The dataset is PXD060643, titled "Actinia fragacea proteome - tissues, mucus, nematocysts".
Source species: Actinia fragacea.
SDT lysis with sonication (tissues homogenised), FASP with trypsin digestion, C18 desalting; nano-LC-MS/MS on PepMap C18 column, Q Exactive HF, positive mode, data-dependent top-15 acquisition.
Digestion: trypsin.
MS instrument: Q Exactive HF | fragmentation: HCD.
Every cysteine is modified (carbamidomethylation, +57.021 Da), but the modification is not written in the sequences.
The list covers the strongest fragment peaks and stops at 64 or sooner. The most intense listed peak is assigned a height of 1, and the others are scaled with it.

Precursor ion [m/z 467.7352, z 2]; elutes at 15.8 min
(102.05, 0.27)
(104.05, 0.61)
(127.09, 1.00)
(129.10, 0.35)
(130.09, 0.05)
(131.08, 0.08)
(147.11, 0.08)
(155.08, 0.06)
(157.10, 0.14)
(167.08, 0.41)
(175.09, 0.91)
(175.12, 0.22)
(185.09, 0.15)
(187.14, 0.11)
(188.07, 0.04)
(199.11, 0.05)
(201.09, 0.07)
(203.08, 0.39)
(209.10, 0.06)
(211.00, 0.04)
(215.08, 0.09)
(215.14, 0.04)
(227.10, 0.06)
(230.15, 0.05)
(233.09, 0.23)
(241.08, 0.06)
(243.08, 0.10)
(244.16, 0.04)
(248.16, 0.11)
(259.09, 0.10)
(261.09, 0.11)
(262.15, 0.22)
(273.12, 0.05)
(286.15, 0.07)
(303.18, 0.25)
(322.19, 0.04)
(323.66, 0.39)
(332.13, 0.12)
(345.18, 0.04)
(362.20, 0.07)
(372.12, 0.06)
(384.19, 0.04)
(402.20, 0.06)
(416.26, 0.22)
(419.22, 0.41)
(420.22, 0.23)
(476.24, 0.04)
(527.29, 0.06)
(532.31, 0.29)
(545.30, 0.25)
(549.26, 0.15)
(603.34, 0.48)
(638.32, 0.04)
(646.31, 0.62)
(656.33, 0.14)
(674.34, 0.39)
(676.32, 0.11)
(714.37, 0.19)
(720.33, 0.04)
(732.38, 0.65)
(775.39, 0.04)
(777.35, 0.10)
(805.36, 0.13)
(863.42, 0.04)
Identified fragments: 102.05 (immonium E), 104.05 (immonium M), 129.10 (y1-18), 130.09 (y1-17), 147.11 (y1), 175.09 (a2), 203.08 (b2), 230.15 (y2-18), 248.16 (y2), 273.12 (internal-GNT), 332.13 (b3), 345.18 (y3-17), 362.20 (y3), 402.20 (y4-17), 419.22 (y4), 532.31 (y5), 603.34 (y6), 714.37 (y7-18), 732.38 (y7), 863.42 (y8)
Leading candidate: AMEALGNTK - 99%
Modified residues: none | Molecular formula: C38H67N11O14S | Theoretical neutral mass: 933.4590 Da | Precursor error: -3.3 ppm | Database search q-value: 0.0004 | Neutral mass: 933.456 Da | Residues the ladder does not order: none